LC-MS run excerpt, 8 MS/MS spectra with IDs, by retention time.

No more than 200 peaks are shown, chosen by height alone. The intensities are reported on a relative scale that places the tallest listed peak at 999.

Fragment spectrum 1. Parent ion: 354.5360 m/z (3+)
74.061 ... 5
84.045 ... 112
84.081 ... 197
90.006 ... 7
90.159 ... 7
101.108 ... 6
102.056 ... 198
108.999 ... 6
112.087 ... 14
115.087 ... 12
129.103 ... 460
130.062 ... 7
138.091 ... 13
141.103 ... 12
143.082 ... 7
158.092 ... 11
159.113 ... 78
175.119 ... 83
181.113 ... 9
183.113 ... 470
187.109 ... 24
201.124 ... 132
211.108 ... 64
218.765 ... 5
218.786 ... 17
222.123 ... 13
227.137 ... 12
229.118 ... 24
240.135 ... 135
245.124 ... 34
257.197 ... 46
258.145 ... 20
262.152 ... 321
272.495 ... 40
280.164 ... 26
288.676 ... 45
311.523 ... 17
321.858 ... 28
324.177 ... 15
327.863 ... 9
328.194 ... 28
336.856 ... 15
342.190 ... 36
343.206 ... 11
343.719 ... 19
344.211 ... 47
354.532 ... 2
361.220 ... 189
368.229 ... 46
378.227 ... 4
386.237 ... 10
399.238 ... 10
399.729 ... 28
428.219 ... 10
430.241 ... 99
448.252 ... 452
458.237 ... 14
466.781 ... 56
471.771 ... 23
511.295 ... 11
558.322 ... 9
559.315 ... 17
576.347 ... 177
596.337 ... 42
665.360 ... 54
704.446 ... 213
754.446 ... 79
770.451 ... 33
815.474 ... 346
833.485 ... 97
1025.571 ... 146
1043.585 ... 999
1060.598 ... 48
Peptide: EVEKKSVSR
Assignment confidence: 99%
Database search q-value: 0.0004
Protein: Spliceosome-associated protein CWC27 homolog (CWC27, Q6UX04)
Protein positions: 304-312
Organism: Homo sapiens
Order not fixed by the main ion series: none
Fragment annotation: y1 +R = 175.119, y2 +S = 262.152, y3 +V = 361.220, y3^2+ = 181.113, y4 +S = 448.252, y5 +K = 576.347, y5^2+ = 288.676, y6 +K = 704.446, y7 +E = 833.485, y8^2+ +V = 466.781, y8^3+ = 311.523, b2 +EV = 229.118, y1-NH3 = 158.092, y2-NH3 = 245.124, y3-H2O = 343.206, y4-H2O = 430.241, y5-NH3 = 559.315, y5-NH3^2+ = 280.164, y6-H2O^2+ = 343.719, y6-NH3^2+ = 344.211, y7-H2O = 815.474, b2-H2O = 211.108, b5-H2O = 596.337, b6-H2O^2+ = 342.190, a1 = 102.056, a2 = 201.124, int. SV-CO = 159.113, int. SV = 187.109, int. EK-H2O = 240.135, int. KK = 257.197, int. EK = 258.145, imm E-H2O = 84.045, imm K-NH3 = 84.081, imm K = 101.108, imm R-NH3 = 112.087

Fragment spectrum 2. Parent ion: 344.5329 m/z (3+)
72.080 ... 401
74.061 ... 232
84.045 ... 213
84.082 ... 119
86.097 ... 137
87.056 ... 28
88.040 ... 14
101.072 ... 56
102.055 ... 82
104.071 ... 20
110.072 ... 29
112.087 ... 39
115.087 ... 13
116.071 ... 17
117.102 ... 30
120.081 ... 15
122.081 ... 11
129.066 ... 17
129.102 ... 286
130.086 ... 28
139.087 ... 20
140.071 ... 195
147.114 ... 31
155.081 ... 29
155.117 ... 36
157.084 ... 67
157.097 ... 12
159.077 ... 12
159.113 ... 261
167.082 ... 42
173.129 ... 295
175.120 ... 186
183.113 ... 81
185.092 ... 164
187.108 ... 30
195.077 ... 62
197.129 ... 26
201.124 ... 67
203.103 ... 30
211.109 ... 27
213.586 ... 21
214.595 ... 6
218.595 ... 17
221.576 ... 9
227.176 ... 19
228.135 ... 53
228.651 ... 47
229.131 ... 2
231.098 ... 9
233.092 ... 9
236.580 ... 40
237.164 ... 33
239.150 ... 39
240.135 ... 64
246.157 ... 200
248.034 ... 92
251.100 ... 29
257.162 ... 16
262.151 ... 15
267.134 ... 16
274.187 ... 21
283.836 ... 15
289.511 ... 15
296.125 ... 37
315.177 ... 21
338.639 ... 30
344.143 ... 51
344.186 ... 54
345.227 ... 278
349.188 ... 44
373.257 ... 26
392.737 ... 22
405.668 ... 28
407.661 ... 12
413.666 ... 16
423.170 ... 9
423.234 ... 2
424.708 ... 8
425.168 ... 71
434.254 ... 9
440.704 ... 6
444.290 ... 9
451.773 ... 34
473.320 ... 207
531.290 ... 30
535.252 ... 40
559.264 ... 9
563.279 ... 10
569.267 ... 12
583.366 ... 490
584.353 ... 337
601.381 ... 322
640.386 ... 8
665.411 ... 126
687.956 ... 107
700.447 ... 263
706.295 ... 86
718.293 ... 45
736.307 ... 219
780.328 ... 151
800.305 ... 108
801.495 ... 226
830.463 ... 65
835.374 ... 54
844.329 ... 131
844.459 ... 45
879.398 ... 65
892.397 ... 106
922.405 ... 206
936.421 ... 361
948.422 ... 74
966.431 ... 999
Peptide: ETTVQKVAR
Assignment confidence: 99%
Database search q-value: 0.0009
Protein: U4/U6.U5 tri-snRNP-associated protein 1 (SART1, O43290)
Protein positions: 652-660
Organism: Homo sapiens
Order not fixed by the main ion series: K6-V7
Fragment annotation: y1 +R = 175.120, y2 +A = 246.157, y4 +KV = 473.320, y4^2+ = 237.164, y5 +Q = 601.381, y6 +V = 700.447, y7 +T = 801.495, y8^2+ +T = 451.773, b2 +ET = 231.098, y2-NH3 = 229.131, y4-NH3^2+ = 228.651, y5-NH3 = 584.353, y7-NH3^2+ = 392.737, a1 = 102.055, a2 = 203.103, imm V = 72.080, imm T = 74.061, imm E-H2O = 84.045, imm K-NH3 = 84.082, imm Q = 101.072, imm R-NH3 = 112.087

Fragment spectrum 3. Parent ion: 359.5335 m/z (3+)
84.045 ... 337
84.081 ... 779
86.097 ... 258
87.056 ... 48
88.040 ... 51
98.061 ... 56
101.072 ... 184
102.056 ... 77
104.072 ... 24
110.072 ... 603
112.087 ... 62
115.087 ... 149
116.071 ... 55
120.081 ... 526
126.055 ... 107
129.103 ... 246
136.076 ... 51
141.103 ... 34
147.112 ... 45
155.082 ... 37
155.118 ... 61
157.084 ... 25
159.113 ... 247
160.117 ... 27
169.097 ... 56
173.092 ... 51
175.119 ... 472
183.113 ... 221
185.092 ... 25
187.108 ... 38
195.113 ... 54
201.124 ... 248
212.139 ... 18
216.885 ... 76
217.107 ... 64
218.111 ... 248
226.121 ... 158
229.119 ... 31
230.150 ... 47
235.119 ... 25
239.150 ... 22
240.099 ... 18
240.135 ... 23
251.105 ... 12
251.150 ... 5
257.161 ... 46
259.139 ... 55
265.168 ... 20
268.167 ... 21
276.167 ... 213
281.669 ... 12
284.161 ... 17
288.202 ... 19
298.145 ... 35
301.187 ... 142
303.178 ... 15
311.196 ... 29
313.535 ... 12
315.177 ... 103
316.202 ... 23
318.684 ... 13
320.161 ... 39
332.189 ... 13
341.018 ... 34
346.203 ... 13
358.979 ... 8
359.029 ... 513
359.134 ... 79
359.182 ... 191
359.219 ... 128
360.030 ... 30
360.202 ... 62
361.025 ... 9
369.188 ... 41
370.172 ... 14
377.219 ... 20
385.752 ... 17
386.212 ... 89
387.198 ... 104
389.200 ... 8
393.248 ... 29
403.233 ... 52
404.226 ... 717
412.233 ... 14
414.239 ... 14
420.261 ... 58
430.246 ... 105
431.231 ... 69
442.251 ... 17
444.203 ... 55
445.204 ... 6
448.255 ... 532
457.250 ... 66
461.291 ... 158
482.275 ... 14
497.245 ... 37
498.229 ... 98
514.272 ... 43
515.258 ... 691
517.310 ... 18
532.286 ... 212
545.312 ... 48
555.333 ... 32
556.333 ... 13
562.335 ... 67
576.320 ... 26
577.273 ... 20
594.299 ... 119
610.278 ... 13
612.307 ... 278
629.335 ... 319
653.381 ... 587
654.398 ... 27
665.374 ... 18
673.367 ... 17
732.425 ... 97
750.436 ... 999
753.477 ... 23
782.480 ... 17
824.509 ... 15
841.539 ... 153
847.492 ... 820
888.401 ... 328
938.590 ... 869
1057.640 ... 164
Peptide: KTAFPQQTR
Assignment confidence: 99%
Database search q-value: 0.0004
Protein: E3 ubiquitin-protein ligase DZIP3 (DZIP3, Q86Y13)
Protein positions: 1042-1050
Organism: Homo sapiens
Order not fixed by the main ion series: K1-T2
Fragment annotation: y1 +R = 175.119, y2 +T = 276.167, y3 +Q = 404.226, y4 +Q = 532.286, y5 +P = 629.335, y5^2+ = 315.177, b2 +KT = 230.150, b3 +A = 301.187, b4 +F = 448.255, b5 +P = 545.312, b6 +Q = 673.367, y2-NH3 = 259.139, y3-H2O = 386.212, y3-NH3 = 387.198, y4-H2O = 514.272, y4-NH3 = 515.258, y5-NH3 = 612.307, b2-H2O = 212.139, b3-NH3 = 284.161, b4-H2O = 430.246, b4-NH3 = 431.231, a4 = 420.261, int. TAF = 320.161, imm Q-NH3 = 84.045, imm K-NH3 = 84.081, imm Q = 101.072, imm R-NH3 = 112.087, imm F = 120.081

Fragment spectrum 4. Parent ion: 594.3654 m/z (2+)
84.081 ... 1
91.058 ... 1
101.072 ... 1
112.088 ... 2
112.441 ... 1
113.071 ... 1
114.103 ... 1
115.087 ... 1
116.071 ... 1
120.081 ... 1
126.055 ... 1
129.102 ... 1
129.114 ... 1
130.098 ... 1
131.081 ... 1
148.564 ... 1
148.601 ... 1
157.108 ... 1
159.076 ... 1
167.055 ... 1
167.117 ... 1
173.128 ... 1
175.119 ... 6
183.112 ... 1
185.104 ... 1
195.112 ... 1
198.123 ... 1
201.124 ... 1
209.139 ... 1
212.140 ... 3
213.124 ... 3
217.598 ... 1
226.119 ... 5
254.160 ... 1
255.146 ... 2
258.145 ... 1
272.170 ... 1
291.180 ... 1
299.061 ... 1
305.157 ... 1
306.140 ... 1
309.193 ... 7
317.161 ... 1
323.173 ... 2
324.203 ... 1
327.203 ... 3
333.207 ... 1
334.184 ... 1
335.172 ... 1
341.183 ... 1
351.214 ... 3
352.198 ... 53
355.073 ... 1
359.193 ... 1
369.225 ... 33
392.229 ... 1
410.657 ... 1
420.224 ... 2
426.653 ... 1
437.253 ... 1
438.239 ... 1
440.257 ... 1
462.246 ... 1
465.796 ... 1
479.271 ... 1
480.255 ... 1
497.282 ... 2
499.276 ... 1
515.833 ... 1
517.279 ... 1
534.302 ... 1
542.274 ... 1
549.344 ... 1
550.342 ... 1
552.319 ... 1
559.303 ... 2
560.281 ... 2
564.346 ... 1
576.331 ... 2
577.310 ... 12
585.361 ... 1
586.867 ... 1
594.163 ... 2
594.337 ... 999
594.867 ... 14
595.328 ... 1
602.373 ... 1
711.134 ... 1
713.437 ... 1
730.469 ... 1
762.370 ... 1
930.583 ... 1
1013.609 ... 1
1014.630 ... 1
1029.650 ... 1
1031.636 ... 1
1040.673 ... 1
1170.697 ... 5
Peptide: SAVTVKSAIRR
Assignment confidence: 90%
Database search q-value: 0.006
Protein: Large ribosomal subunit protein eL43 (RPL37A, P61513)
Protein positions: 75-85
Organism: Homo sapiens
Order not fixed by the main ion series: S1-A2, S7-R10
Fragment annotation: y1 +R = 175.119, y5 = 602.373, y6 +K = 730.469, y8 +TV = 930.583, y8^2+ = 465.796, y9 +V = 1029.650, b2 +SA = 159.076, b3 +V = 258.145, b4 +T = 359.193, b10 = 1013.609, y1-H2O = 157.108, y6-NH3 = 713.437, b4-H2O = 341.183, b5-H2O = 440.257, a2 = 131.081, precursor-H2O^2+ = 585.361, imm K-NH3 = 84.081, imm R-NH3 = 112.088, imm R = 129.114

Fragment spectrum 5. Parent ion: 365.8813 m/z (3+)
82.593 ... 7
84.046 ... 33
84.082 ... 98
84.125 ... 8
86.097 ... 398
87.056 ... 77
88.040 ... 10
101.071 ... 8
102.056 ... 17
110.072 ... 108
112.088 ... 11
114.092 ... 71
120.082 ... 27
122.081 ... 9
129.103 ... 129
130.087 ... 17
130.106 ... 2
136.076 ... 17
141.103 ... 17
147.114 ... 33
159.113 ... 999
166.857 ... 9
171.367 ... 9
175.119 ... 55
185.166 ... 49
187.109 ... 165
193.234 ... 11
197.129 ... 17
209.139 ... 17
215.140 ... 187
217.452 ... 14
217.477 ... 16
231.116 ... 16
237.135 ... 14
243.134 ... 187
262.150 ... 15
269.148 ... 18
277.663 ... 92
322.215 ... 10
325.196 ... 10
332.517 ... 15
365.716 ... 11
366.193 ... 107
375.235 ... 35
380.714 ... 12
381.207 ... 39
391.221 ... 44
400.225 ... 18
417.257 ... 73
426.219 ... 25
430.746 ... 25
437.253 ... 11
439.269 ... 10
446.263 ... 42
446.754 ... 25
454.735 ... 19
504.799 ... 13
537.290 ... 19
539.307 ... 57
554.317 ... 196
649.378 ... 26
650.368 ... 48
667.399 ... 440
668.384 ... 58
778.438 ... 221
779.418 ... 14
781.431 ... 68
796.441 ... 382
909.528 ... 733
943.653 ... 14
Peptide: SVIELHRNK
Assignment confidence: 99%
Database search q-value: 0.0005
Protein: Probable helicase senataxin (SETX, Q7Z333)
Protein positions: 464-472
Organism: Homo sapiens
Order not fixed by the main ion series: R7-N8
Fragment annotation: y1 +K = 147.114, y3 +RN = 417.257, y4 +H = 554.317, y4^2+ = 277.663, y5 +L = 667.399, y6 +E = 796.441, y7 +I = 909.528, y8^2+ +V = 504.799, b2 +SV = 187.109, y1-H2O = 129.103, y1-NH3 = 130.087, y3-NH3 = 400.225, y4-NH3 = 537.290, y4-NH3^2+ = 269.148, y5-NH3 = 650.368, y6-H2O = 778.438, y6-NH3 = 779.418, y7-H2O^2+ = 446.263, y7-NH3^2+ = 446.754, a2 = 159.113, int. IE-CO = 215.140, int. IE = 243.134, imm E-H2O = 84.046, imm K-NH3 = 84.082, imm L/I = 86.097, imm N = 87.056, imm E = 102.056, imm H = 110.072, imm R-NH3 = 112.088, y1-H2O isotope = 130.106

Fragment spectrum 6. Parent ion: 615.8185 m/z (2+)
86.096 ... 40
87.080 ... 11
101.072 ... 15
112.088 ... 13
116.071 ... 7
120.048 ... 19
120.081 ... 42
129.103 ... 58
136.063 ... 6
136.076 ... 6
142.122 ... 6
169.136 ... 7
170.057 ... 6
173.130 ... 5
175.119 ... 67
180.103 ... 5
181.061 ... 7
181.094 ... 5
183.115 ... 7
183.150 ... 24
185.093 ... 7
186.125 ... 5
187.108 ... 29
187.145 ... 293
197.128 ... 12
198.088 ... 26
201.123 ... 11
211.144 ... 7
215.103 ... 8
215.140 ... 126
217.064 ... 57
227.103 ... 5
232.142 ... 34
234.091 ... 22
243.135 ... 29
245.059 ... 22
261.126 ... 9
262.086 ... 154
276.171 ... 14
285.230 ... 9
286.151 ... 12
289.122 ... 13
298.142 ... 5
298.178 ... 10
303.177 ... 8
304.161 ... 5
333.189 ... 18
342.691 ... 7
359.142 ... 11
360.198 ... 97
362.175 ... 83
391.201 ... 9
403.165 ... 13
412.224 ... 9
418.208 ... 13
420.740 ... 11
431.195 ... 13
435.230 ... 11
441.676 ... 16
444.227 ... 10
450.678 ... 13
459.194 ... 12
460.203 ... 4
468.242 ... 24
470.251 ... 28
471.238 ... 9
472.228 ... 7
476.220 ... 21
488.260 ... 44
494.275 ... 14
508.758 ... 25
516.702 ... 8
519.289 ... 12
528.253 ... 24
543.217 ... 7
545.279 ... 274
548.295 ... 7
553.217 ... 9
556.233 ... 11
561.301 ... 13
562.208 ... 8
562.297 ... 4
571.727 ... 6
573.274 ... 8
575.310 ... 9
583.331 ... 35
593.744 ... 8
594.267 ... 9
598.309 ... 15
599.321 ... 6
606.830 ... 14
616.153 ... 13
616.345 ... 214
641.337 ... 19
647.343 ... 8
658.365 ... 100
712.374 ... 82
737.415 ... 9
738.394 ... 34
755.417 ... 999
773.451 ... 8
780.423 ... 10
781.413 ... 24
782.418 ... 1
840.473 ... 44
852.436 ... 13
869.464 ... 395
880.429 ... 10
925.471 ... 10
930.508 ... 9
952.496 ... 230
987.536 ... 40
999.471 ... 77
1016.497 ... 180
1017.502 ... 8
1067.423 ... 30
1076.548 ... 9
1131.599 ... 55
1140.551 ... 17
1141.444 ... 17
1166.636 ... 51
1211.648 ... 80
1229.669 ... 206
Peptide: TIM[Oxidation]NPIGQGAGR
Assignment confidence: 99%
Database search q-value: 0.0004
Protein: Single-stranded DNA-binding protein 4 (SSBP4, Q9BWG4)
Protein positions: 291-302
Organism: Homo sapiens
Order not fixed by the main ion series: T1-I2
Fragment annotation: y1 +R = 175.119, y2 +G = 232.142, y3 +A = 303.177, y4 +G = 360.198, y5 +Q = 488.260, y6 +G = 545.279, y7 +I = 658.365, y8 +P = 755.417, y9 +N = 869.464, y9^2+ = 435.230, y10 +M[Oxidation] = 1016.497, y10^2+ = 508.758, b2 +TI = 215.140, b3 +M[Oxidation] = 362.175, b4 +N = 476.220, b5 +P = 573.274, y3-NH3 = 286.151, y5-NH3 = 471.238, y6-NH3 = 528.253, y7-NH3 = 641.337, y8-NH3 = 738.394, y9-NH3 = 852.436, y10-CH4SO = 952.496, y10-NH3 = 999.471, b2-H2O = 197.128, b3-CH4SO = 298.178, b4-CH4SO = 412.224, b4-NH3 = 459.194, a2 = 187.145, int. PI-CO = 183.150, int. PI = 211.144, int. M[Oxidation]N-CO = 234.091, int. IM[Oxidation] = 261.126, int. M[Oxidation]N = 262.086, int. M[Oxidation]NP = 359.142, imm L/I = 86.096, imm Q = 101.072, imm R-NH3 = 112.088, y10 isotope = 1017.502

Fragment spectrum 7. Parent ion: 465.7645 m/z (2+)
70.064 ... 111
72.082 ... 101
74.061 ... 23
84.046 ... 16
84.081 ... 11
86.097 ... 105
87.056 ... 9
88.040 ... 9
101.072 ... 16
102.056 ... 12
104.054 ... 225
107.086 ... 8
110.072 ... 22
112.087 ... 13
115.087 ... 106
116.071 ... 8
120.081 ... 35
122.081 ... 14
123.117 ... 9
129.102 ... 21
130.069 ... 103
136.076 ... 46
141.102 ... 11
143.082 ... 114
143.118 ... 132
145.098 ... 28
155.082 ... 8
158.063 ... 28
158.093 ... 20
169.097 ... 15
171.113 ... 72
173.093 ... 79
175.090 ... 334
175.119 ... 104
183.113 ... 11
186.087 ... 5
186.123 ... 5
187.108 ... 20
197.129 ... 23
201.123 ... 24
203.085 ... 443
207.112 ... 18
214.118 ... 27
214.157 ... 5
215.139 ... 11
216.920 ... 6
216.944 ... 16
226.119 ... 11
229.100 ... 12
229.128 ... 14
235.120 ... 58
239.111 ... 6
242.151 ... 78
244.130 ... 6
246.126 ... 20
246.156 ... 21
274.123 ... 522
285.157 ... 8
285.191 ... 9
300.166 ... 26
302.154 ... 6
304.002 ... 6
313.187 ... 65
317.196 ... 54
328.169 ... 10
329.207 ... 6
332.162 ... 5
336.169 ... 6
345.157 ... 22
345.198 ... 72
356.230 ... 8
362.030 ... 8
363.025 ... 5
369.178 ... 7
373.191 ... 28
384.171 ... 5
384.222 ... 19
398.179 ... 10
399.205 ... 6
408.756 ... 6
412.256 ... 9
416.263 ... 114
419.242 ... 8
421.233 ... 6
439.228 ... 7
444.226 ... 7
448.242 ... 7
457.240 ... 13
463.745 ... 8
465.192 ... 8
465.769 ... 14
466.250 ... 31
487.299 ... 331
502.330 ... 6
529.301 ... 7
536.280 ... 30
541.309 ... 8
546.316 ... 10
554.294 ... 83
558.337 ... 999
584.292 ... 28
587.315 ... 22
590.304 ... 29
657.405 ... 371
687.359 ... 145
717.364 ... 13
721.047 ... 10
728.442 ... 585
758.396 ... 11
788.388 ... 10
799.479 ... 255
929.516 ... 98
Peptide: MAAVAAVAAR
Assignment confidence: 99%
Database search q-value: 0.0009
Protein: Neutral alpha-glucosidase AB (GANAB, Q14697)
Protein positions: 1-10
Organism: Homo sapiens
Order not fixed by the main ion series: none
Fragment annotation: y1 +R = 175.119, y2 +A = 246.156, y3 +A = 317.196, y4 +V = 416.263, y5 +A = 487.299, y6 +A = 558.337, y7 +V = 657.405, y7^2+ = 329.207, y8 +A = 728.442, y9 +A = 799.479, b2 +MA = 203.085, b3 +A = 274.123, b4 +V = 373.191, b5 +A = 444.226, y1-NH3 = 158.093, y2-NH3 = 229.128, y3-NH3 = 300.166, y6-NH3 = 541.309, a2 = 175.090, a3 = 246.126, a4 = 345.198, int. AA-CO = 115.087, int. AA = 143.082, int. AV-CO = 143.118, int. AV = 171.113, int. AAV = 242.151, int. AAVA = 313.187, imm V = 72.082, imm M = 104.054, imm R-NH3 = 112.087

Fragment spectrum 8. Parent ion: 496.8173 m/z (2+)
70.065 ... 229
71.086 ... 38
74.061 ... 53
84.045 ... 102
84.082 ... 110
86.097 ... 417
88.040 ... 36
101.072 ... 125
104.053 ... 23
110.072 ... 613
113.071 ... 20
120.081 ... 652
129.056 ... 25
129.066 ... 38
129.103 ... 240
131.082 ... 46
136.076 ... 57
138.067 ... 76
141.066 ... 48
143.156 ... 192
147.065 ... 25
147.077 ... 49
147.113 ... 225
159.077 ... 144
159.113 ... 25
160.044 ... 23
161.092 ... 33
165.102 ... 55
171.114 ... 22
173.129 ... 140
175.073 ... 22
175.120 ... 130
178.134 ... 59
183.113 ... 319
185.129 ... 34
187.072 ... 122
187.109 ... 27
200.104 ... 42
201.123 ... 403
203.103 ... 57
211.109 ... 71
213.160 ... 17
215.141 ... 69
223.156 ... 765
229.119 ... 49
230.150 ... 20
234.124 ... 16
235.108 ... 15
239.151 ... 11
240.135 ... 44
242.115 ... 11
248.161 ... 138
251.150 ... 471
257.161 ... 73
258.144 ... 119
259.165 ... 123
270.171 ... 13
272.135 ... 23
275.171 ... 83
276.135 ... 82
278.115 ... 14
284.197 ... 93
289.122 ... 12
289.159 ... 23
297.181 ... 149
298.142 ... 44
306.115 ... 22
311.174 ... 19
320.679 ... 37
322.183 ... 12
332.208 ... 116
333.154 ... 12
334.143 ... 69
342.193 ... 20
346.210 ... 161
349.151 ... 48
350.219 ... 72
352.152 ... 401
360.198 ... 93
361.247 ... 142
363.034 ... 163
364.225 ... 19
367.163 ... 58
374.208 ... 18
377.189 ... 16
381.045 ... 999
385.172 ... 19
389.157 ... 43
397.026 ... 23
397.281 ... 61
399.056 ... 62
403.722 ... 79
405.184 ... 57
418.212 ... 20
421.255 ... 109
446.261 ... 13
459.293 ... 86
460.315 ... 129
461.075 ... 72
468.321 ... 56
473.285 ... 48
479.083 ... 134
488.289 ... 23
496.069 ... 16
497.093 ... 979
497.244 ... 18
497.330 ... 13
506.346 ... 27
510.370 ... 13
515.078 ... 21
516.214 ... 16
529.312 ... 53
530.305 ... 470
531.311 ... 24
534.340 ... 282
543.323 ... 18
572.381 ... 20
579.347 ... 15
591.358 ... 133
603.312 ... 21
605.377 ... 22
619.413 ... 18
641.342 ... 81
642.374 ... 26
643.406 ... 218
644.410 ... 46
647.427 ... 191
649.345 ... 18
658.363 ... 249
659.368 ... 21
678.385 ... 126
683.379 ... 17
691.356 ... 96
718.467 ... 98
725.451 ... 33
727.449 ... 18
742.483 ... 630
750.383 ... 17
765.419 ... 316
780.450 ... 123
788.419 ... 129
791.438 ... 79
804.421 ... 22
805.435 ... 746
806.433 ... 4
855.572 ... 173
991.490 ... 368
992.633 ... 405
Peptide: HIVALIAQK
Assignment confidence: 99%
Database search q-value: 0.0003
Protein: Cytoskeleton-associated protein 5 (CKAP5, Q14008)
Protein positions: 663-671
Organism: Homo sapiens
Order not fixed by the main ion series: none
Fragment annotation: y1 +K = 147.113, y2 +Q = 275.171, y3 +A = 346.210, y4 +I = 459.293, y4^2+ = 230.150, y5 +L = 572.381, y6 +A = 643.406, y7 +V = 742.483, y8 +I = 855.572, b2 +HI = 251.150, b3 +V = 350.219, b4 +A = 421.255, b5 +L = 534.340, b6 +I = 647.427, b7 +A = 718.467, y1-H2O = 129.103, y2-H2O = 257.161, y2-NH3 = 258.144, y7-NH3 = 725.451, b3-H2O = 332.208, a2 = 223.156, a5 = 506.346, precursor = 992.633, int. IVA = 284.197, int. IVAL = 397.281, imm Q-NH3 = 84.045, imm K-NH3 = 84.082, imm L/I = 86.097, imm Q = 101.072, imm H = 110.072, y6 isotope = 644.410

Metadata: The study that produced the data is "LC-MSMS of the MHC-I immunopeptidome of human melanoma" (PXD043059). Derived from Homo sapiens. Recorded for this sample: extract: MHC class I immunoprecipitated peptides. The workflow contained no protease digestion step. Mass spectrometer used: orbitrap.